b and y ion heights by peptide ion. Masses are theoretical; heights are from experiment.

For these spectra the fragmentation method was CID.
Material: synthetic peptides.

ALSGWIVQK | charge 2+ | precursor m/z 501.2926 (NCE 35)
147.113 4 y1
185.128 16 b2
244.166 2 y4++
272.160 7 b3
275.171 5 y2
329.182 2 b4
374.240 11 y3
409.232 16 y7++
465.774 6 y8++
487.324 15 y4
515.261 8 b5
628.345 8 b6
673.403 9 y5
727.414 7 b7
730.425 17 y6
817.457 100 y7
855.472 27 b8

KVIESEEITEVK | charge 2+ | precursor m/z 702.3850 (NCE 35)
228.171 6 b2
246.181 15 y2
341.255 6 b3
375.224 4 y3
424.224 1 y7++
470.297 9 b4
476.271 17 y4
515.277 2 b9++
557.329 3 b5
579.798 3 b10++
589.356 10 y5
629.332 1 b11++
686.372 4 b6
718.398 11 y6
815.415 8 b7
847.441 12 y7
928.499 19 b8
934.473 51 y8
1029.546 10 b9
1063.515 52 y9
1158.589 45 b10
1176.599 100 y10
1257.657 22 b11
1275.668 49 y11

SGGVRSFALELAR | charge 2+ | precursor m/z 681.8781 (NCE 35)
202.082 1 b3
246.156 2 y2
301.151 2 b4
359.240 20 y3
438.240 3 b9++
453.756 2 y8++
457.252 7 b5
488.283 7 y4
502.762 7 b10++
531.806 3 y9++
544.284 5 b6
559.304 4 b11++
581.341 3 y10++
594.822 1 b12++
601.367 11 y5
609.851 3 y11++
638.362 7 y12++
672.404 100 y6
762.389 6 b8
819.472 12 y7
875.473 11 b9
906.504 37 y8
1004.516 44 b10
1062.605 1 y9
1117.600 15 b11
1161.674 5 y10
1188.637 22 b12

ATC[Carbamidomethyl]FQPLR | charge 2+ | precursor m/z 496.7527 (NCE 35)
173.092 5 b2
175.119 7 y1
288.203 1 y2
333.123 10 b3
385.256 71 y3
410.710 100 y6++
461.234 12 y7++
480.191 13 b4
513.314 23 y4
608.250 34 b5
660.383 39 y5
818.387 11 b7
820.413 30 y6

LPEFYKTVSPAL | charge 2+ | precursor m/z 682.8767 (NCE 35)
203.139 1 y2
211.144 4 b2
300.192 38 y3
340.187 8 b3
387.224 26 y4
487.255 9 b4
581.811 7 b10++
587.340 4 y6
617.329 40 b11++
626.335 100 y11++
650.318 12 b5
715.435 18 y7
778.413 8 b6
878.498 27 y8
879.461 12 b7
978.529 27 b8
1025.567 22 y9
1065.562 54 b9
1154.609 18 y10
1233.651 2 b11
1251.662 2 y11

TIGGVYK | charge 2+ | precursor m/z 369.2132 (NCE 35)
215.139 28 b2
466.266 2 y4
523.287 100 y5
636.372 1 y6

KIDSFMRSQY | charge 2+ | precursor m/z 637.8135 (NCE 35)
242.186 3 b2
310.140 1 y2
357.213 14 b3
397.172 2 y3
416.195 1 y6++
439.731 2 b7++
444.245 1 b4
483.247 2 b8++
547.277 29 b9++
553.273 13 y4
573.766 2 y9++
591.314 5 b5
684.313 25 y5
722.354 5 b6
831.382 17 y6
878.455 9 b7
918.414 59 y7
965.487 6 b8
1033.441 100 y8
1093.546 2 b9
1146.525 46 y9